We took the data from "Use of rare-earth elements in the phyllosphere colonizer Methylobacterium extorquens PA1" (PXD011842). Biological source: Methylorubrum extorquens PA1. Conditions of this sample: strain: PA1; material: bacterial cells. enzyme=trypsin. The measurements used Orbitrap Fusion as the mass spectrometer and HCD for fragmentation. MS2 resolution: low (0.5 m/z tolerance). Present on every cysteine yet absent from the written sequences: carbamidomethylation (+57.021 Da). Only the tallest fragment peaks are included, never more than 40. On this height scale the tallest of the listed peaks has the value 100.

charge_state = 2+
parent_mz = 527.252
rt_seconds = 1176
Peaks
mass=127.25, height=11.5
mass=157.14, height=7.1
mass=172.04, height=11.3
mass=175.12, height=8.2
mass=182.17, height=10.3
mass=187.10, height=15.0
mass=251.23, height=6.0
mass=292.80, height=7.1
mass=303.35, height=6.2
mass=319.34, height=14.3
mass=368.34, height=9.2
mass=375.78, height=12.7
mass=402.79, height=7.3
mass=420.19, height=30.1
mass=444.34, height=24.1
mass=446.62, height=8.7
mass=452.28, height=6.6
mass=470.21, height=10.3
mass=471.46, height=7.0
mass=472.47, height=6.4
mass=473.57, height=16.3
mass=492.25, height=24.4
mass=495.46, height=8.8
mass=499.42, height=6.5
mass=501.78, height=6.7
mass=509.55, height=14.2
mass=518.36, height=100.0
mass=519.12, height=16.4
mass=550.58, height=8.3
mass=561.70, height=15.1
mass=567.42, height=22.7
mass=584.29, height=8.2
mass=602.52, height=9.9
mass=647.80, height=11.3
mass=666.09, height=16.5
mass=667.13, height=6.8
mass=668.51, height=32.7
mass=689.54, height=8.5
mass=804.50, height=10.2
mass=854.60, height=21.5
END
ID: QAGETFTSGR [very high]
PTMs: none | Molecular formula: C43H68N14O17 | Monoisotopic mass: 1052.4887 Da | Backbone bonds with an ion: 6 of 9 | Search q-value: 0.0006 | Precursor neutral mass: 1052.489 Da
Peak identities: [(157.14, "y1-H2O+"), (175.12, "y1+"), (182.17, "b2-H2O+"), (319.34, "y3+"), (368.34, "b4-H2O+"), (420.19, "y4+"), (518.36, "parent-H2O++"), (567.42, "y5+"), (668.51, "y6+"), (804.50, "b8-H2O+"), (854.60, "y8+")]